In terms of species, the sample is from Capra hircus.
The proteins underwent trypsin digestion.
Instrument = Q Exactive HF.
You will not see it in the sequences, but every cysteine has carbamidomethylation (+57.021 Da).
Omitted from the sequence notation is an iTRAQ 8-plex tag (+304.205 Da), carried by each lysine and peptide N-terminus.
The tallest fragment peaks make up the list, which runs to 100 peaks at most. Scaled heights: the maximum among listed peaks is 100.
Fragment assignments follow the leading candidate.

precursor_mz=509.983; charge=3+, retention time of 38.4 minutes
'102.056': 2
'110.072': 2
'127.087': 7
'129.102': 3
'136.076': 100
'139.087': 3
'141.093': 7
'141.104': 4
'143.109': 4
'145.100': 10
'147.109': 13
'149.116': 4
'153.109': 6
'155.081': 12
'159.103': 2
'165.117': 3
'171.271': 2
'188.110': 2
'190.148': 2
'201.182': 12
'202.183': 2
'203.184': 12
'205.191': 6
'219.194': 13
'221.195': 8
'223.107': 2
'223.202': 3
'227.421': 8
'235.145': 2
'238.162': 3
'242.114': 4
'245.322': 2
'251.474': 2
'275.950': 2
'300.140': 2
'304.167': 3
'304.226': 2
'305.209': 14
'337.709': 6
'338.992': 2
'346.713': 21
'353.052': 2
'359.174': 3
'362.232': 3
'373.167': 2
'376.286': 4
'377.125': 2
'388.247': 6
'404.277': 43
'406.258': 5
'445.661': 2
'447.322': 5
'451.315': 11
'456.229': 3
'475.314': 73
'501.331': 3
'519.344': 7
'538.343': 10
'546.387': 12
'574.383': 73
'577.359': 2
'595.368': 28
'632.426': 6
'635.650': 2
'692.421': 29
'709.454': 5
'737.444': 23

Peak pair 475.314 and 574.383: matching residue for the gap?
The residue mass of valine (V) is 99.068, which matches the gap of 99.069.

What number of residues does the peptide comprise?
The peptide is 9 residues long.

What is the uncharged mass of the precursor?
Evaluating 3 × (m/z − 1.00728) gives 1526.927 Da.

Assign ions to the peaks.
127.087: int(PG-CO), 136.076: immonium Y, 155.081: int(PG), 242.114: int(PGS), 305.209: tag ion, 337.709: y4-H2O^2+, 346.713: y4^2+, 376.286: a1, 404.277: b1, 447.322: a2, 451.315: y1, 475.314: b2, 538.343: y2, 546.387: a3, 574.383: b3, 577.359: y3-H2O, 595.368: y3, 692.421: y4, 709.454: a4, 737.444: b4

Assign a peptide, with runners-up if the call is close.
VAVYVPGSK
Match probability: 99%

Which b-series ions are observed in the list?
b1, b2, b3 and b4.

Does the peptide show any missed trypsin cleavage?
The peptide contains none.

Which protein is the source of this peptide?
Eukaryotic translation initiation factor 2A (EIF2A, A0A452FUY7), residues 185 to 193 (shared; other genes: 3).